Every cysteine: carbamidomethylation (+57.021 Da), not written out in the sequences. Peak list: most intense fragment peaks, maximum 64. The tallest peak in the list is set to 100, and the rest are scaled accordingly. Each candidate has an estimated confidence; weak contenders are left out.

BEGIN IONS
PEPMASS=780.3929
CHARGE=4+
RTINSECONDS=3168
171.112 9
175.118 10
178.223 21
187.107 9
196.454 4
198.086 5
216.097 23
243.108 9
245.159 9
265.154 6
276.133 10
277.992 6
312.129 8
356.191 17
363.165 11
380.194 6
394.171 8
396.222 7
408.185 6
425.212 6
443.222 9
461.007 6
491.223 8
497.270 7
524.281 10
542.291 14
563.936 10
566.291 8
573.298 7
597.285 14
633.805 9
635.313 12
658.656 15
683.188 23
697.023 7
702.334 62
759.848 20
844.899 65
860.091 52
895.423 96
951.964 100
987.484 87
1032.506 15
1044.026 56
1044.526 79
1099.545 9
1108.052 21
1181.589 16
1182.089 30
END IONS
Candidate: LGGQSVSQFQLALTGIDHSAADRAEEYVR
How sure: 99%
Runners-up: none found
PTMs: none
Precursor error: -1.7 ppm
Bonds covered: 16 of 28
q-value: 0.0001
Peak labels: 171.11 [b2], 175.12 [y1], 187.11 [internal-SV], 198.09 [internal-QS-18], 216.10 [internal-QS], 243.11 [internal-GGQ], 276.13 [internal-QF], 356.19 [b4], 363.17 [internal-SQF], 425.21 [b5-18], 443.22 [b5], 491.22 [internal-SQFQ], 524.28 [b6-18], 542.29 [b6], 566.29 [y4], 597.29 [y16^3], 633.81 [y11^2], 658.66 [y18^3], 702.33 [y12^2], 759.85 [y13^2], 844.90 [y15^2], 895.42 [y16^2], 951.96 [y17^2], 987.48 [y18^2], 1032.51 [b10], 1044.03 [y19^2], 1044.53 [y19^2 13C], 1099.55 [y20-17^2], 1108.05 [y20^2], 1181.59 [y21^2], 1182.09 [y21^2 13C]

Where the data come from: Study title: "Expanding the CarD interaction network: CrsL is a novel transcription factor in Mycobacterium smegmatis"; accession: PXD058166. The sample analysed here came from Mycolicibacterium smegmatis. Experimental condition: material: cells; genotype: ApeB-FLAG; treatment: anhydrotetracycline induction; dose: 10 ng/mL anhydrotetracycline; time: stationary phase (24 h); medium: Middlebrook 7H9 with 0.2% glycerol and 0.05% Tween 80; extract: anti-FLAG immunoprecipitation eluate. Digestion enzyme: trypsin. Recorded with HCD fragmentation (instrument: Orbitrap Fusion Lumos).